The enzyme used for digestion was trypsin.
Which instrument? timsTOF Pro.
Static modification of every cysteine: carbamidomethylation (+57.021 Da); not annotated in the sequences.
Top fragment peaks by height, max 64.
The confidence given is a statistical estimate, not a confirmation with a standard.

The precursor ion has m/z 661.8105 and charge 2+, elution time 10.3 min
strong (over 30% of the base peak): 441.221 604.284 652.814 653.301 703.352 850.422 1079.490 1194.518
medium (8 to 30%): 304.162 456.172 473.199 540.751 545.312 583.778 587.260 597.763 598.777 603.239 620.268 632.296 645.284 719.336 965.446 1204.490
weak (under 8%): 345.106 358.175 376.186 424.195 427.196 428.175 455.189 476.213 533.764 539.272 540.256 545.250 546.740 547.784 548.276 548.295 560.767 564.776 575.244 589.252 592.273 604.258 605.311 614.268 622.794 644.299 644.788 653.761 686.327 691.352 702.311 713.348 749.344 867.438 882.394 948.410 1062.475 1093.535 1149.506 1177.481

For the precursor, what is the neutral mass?
It comes to 1321.606 Da, via (m/z − 1.00728) × 2.

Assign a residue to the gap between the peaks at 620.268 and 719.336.
With a residue mass of 99.068, valine (V) matches the gap of 99.068.

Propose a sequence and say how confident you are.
{"KDNDFVYHER": "almost certain"}

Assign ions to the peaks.
mz,ion
304.16,y2
441.22,y3
604.28,y4
703.35,y5
850.42,y6
965.45,y7
1079.49,y8
1194.52,y9
597.76,y9(2+)
358.18,b3
473.20,b4
620.27,b5
719.34,b6
882.39,b7
424.20,y3-NH3
587.26,y4-NH3
686.33,y5-NH3
1177.48,y9-NH3
589.25,y9-NH3(2+)
455.19,b4-H2O
456.17,b4-NH3
603.24,b5-NH3
702.31,b6-NH3
592.27,a5
653.30,precursor-NH3(2+)
345.11,DND internal
476.21,NDFV internal

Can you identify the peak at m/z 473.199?
The ion at m/z 473.199 is b4, corresponding to the first 4 residues (KDND), charge 1+.

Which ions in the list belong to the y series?
y2, y3, y4, y5, y6, y7, y8 and y9.

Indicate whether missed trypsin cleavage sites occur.
Count: 1. Location: after K1.